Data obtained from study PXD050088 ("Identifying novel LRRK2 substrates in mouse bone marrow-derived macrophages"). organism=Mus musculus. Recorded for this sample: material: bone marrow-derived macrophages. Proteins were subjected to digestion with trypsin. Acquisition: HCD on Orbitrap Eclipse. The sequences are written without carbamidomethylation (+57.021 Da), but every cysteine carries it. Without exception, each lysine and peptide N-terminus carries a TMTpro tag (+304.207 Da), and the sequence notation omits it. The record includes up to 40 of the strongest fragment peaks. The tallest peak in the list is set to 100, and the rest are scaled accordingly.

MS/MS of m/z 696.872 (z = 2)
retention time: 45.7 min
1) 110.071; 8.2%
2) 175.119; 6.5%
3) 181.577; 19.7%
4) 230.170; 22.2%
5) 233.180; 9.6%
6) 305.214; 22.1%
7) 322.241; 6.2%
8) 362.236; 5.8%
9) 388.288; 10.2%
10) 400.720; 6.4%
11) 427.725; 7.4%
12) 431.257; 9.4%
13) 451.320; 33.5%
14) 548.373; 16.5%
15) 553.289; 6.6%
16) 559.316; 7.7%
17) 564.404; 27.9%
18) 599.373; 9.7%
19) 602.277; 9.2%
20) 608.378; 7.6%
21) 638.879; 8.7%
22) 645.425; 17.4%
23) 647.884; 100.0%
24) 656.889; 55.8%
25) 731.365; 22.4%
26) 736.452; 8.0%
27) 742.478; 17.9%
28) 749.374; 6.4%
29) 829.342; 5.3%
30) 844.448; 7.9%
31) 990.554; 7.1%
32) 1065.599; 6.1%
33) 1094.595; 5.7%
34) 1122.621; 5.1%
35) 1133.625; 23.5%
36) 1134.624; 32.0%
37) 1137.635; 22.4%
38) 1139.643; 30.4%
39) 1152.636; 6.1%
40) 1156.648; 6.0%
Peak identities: 451.320 y1, 564.404 y2, 736.452 y4, 362.236 b1, 829.342 b5, 431.257 b2-H3PO4, 559.316 b3-H3PO4, 731.365 b5-H3PO4, 844.448 b6-H3PO4, 647.884 precursor-H3PO4 2+, 305.214 cleaved tag
Top hit: GS(+79.97)QGDIK - 99%
Chemical formula: C44[13C]14H100N11[15N]4O21P; Calculated monoisotopic mass: 1391.7307 Da; Share of listed intensity explained: 39%; Bond coverage: 4 of 6; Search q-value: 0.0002; Measured neutral mass: 1391.729 Da; Order not fixed by the main ion series: S2-Q3, G4-D5